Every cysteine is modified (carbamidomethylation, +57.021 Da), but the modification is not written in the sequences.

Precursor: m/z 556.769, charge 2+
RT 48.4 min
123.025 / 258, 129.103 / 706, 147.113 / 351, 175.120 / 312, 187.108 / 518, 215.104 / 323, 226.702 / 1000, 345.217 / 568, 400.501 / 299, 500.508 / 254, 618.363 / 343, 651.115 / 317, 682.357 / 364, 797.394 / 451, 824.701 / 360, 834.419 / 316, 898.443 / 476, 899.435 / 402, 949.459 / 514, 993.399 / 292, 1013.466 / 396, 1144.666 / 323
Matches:
* VDTDFM(+15.99)QLK, 0.99
Modified residues: oxidation on M6 | Monoisotopic mass: 1111.5220 Da | Explained intensity: 43% | Cleavages seen: 5 of 8 | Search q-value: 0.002 | Protein match: Threonine aspartase 1 (TASP1, Q9H6P5) | Neutral mass: 1111.523 Da | Order taken from the database: F5-L8
Fragment assignments:
123.025 / 258 ?, 129.103 / 706 y1-H2O, 147.113 / 351 y1, 175.120 / 312 ?, 187.108 / 518 a2, 215.104 / 323 b2, 226.702 / 1000 ?, 345.217 / 568 ?, 400.501 / 299 ?, 500.508 / 254 ?, 618.363 / 343 y5-CH4SO, 651.115 / 317 ?, 682.357 / 364 y5, 797.394 / 451 y6, 824.701 / 360 ?, 834.419 / 316 ?, 898.443 / 476 y7, 899.435 / 402 ?, 949.459 / 514 ?, 993.399 / 292 ?, 1013.466 / 396 y8, 1144.666 / 323 ?

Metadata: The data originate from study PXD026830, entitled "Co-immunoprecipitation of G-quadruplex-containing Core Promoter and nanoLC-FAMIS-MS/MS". The biological material was derived from Homo sapiens. Biotinylated G4-containing core promoter DNA on streptavidin beads incubated with HEK293T nuclear extract ± TMPyP4; on-bead two-step trypsin digestion in urea, C18 StageTip desalting; EASY-nLC Hypersil GOLD C18, 3 h gradient, Orbitrap Exploris 480 with FAIMS Pro. Experimental condition: strain: HEK293T; material: nuclear extract; extract: pull-down with biotinylated G4-containing core promoter DNA; treatment: TMPyP4; dose: 20 µM. Proteins were digested with trypsin. The instrument in this experiment was Orbitrap Exploris 480; ions were fragmented by HCD.